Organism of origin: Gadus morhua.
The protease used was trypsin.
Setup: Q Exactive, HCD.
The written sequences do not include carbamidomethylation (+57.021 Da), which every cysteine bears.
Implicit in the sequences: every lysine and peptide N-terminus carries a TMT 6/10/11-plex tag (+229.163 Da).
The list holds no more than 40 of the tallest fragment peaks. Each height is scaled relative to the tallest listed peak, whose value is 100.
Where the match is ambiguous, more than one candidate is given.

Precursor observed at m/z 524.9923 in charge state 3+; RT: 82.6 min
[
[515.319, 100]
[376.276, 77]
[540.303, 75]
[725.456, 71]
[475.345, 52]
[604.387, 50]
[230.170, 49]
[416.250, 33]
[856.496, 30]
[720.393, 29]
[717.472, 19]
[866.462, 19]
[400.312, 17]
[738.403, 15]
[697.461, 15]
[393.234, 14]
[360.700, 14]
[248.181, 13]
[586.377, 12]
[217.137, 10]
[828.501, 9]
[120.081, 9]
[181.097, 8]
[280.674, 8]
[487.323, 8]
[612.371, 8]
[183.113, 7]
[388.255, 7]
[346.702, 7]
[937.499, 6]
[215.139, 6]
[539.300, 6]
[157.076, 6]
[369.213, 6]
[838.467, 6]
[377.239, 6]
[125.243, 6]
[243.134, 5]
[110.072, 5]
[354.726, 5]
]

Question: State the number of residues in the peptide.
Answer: The peptide has 9 residues.

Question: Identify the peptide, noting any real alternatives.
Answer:
- WVPLMIEVK (99%)

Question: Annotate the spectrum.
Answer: 215.14 = internal IE-CO, 230.17 = intact tag, 243.13 = internal IE, 376.28 = y1, 388.26 = a1, 416.25 = b1, 475.35 = y2, 487.32 = a2, 515.32 = b2, 586.38 = y3-H2O, 604.39 = y3, 612.37 = b3, 697.46 = a4, 717.47 = y4, 725.46 = b4, 828.50 = a5, 856.50 = b5

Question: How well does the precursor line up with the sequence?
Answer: Compared with the calculated m/z (524.9911), the error amounts to +2.3 ppm.